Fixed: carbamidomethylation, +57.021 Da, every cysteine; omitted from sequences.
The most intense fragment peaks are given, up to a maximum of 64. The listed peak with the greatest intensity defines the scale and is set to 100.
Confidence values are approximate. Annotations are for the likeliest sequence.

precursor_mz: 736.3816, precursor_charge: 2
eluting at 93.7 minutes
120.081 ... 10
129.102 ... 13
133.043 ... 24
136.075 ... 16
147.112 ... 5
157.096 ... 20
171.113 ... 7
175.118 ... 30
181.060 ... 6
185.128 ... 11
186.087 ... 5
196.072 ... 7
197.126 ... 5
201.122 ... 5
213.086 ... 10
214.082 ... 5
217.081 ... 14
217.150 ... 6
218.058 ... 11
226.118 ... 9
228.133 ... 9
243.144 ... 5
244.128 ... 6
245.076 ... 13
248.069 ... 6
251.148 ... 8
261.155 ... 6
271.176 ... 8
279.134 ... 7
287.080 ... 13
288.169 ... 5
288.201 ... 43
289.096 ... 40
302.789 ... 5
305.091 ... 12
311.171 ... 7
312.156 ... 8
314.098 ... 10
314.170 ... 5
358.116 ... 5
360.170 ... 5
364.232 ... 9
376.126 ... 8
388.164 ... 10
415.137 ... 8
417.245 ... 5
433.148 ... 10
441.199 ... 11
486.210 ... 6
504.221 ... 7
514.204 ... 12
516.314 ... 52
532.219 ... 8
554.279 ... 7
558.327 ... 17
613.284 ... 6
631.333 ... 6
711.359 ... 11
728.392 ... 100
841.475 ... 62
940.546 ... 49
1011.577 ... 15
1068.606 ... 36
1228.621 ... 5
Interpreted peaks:
175.118	y1
288.201	y2
417.245	y3
516.314	y4
631.333	y5
728.392	y6
841.475	y7
940.546	y8
1011.577	y9
1068.606	y10
1228.621	y11
157.096	b2
244.128	b3
532.219	b6
271.176	y2-NH3
711.359	y6-NH3
226.118	b3-H2O
514.204	b6-H2O
129.102	a2
504.221	a6
171.113	AV internal
213.086	PD internal
218.058	CG internal
228.133	GAV internal
248.069	SC internal
287.080	GSC-H2O internal
289.096	CGA internal
305.091	GSC internal
312.156	PDV internal
376.126	SCGA internal
388.164	CGAV internal
441.199	PDVE internal
554.279	PDVEL internal
133.043	immonium C(cam)
Candidate sequences:
  VGSCGAVLPDVELR (confidence 99%)
PTMs: only the fixed ones | Monoisotopic mass: 1470.7501 Da | Mass error: -1.0 ppm | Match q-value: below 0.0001 | Source protein: Purine nucleoside phosphorylase DeoD-type (deoD, B4EWA1) | Location: 89-102 | Organism: Proteus mirabilis | Measured neutral mass: 1470.749 Da | Order taken from the database: V1-G2

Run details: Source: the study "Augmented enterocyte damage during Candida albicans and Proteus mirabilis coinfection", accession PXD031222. The study's record names Candida albicans and Proteus mirabilis HI4320. Sample conditions: strain: HI4320; medium: KBM cell culture medium; treatment: none (unconditioned medium); time: 5 h. The peptides result from digestion with trypsin. Data were collected on Q Exactive HF.